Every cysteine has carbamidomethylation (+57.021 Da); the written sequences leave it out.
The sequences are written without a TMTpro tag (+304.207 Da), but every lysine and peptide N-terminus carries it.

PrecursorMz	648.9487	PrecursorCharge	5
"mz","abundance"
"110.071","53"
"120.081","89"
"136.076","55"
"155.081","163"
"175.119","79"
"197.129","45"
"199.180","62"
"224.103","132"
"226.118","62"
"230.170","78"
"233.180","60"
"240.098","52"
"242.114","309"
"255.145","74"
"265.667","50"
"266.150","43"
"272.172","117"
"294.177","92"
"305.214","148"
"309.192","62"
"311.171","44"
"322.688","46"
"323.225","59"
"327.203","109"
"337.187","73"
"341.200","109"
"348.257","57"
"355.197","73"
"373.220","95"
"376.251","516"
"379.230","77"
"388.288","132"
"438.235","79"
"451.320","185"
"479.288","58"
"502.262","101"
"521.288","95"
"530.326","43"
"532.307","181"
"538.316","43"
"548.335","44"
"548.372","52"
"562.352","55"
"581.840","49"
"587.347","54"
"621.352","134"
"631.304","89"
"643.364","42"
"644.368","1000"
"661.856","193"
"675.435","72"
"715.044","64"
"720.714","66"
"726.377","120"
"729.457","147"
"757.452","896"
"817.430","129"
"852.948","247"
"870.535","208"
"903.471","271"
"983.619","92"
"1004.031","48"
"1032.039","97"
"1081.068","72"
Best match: APGGGLILPGSLTAS[Phospho]LECVKEETPR
How sure: 99%
Mods: phosphorylation on S15
Elemental formula: C126[13C]14H237N32[15N]4O46PS
Calculated monoisotopic mass: 3239.7122 Da
Mass error: -1.6 ppm
Matched intensity: 70%
Protein match: APC membrane recruitment protein 2 (AMER2, Q8N7J2)
Residues: 219-243
Protein's organism: Homo sapiens
Neutral mass: 3239.707 Da
Assigned peaks: 644.37 (b5), 757.45 (b6), 376.25 (b1), 242.11 (internal-PGS), 903.47 (y13-H3PO4(2+)), 852.95 (y12-H3PO4(2+)), 870.54 (b7), 661.86 (y8(2+)), 532.31 (y6(2+)), 155.08 (internal-PG), 305.21 (cleaved tag), 729.46 (a6), 224.10 (internal-PGS-H2O), 817.43 (y11-H3PO4(2+)), 726.38 (y9(2+)), 272.17 (y2), 502.26 (y4), 1032.04 (y16-H3PO4(2+)), 373.22 (y3), 983.62 (b8), 631.30 (y5), 175.12 (y1), 255.15 (y2-NH3), 355.20 (internal-LPGS), 348.26 (a1), 562.35 (internal-KE), 587.35 (b4), 581.84 (y7(2+)), 530.33 (b3)

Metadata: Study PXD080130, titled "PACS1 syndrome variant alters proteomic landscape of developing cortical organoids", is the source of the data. Source organism: Homo sapiens. Proteins were proteolysed with trypsin. Spectra from Orbitrap Fusion Lumos, fragmentation method HCD.